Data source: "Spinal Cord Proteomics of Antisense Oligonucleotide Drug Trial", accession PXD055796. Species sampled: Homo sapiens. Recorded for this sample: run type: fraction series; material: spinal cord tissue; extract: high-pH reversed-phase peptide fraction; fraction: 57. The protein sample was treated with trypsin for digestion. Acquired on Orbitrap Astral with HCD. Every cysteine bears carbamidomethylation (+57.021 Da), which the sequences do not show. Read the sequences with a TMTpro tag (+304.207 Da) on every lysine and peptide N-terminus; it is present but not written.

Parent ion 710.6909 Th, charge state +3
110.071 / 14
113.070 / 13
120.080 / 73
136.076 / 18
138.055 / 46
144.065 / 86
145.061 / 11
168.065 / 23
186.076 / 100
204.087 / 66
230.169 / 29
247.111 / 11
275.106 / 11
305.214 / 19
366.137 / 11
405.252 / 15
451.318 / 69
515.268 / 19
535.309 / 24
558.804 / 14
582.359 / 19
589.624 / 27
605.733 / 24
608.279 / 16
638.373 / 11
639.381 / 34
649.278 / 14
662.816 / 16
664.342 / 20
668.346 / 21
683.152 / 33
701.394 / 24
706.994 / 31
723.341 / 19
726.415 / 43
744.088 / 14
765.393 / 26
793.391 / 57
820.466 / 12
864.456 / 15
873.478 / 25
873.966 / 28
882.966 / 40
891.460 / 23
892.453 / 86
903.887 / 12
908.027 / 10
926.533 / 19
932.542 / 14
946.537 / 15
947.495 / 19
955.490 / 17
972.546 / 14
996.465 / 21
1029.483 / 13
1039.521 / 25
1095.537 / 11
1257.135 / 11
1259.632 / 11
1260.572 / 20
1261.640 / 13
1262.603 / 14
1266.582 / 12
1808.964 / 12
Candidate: TEEEVFSGMK plus O-linked sugar of composition HexNAc1Hex1 (+365.132 Da), site not determined
Estimated confidence: 90%
Other possibilities: none in contention
Neutral mass: 2129.051 Da
Fragment ions: 186.076 (HexNAc-H2O) | 144.065 (HexNAc fragment) | 892.453 (b5+) | 120.080 (Imm-F) | 451.318 (y1+) | 204.087 (HexNAc) | 793.391 (b4+) | 138.055 (HexNAc fragment) | 726.415 (y4+) | 882.966 (Y0++) | 639.381 (y3+) | 765.393 (a4+) | 873.478 (y5+) | 1039.521 (b6+) | 535.309 (b2+) | 168.065 (HexNAc-2H2O) | 664.342 (b3+) | 582.359 (y2+) | 305.214 (cleaved tag) | 864.456 (a5+) | 972.546 (y6+) | 145.061 (internal SG) | 366.137 (HexHexNAc)